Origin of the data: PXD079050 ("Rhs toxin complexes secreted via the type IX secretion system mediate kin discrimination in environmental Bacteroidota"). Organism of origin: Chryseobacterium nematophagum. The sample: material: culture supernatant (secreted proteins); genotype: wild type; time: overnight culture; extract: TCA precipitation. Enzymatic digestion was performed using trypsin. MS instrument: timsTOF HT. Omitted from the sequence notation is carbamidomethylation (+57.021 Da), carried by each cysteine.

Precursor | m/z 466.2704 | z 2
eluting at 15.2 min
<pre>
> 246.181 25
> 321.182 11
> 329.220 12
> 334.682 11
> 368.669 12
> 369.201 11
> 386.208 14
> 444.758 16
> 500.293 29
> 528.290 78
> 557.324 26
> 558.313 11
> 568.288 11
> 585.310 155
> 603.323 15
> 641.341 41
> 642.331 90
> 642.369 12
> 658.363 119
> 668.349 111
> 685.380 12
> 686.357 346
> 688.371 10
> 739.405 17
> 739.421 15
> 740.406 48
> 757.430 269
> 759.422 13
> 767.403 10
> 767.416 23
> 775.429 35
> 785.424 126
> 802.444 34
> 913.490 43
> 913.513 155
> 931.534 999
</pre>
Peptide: RGATAAGTVK, probability 0.99
Chemical formula: C38H70N14O13
Cleavages seen: 5 of 9
From protein: T9SS C-terminal target domain-containing protein (D1632_04700, A0A3M7LCL1)
Neutral mass: 930.526 Da
Order not fixed by the main ion series: G2-A6
Ions assigned: precursor 931.534 | b8 686.357 | a9 757.430 | b7 585.310 | b9 785.424 | a8 658.363 | b8-18 668.349 | b6 528.290 | y9 775.429 | a6 500.293 | y2 246.181 | b9-18 767.416 | y3-18 329.220 | b7-17 568.288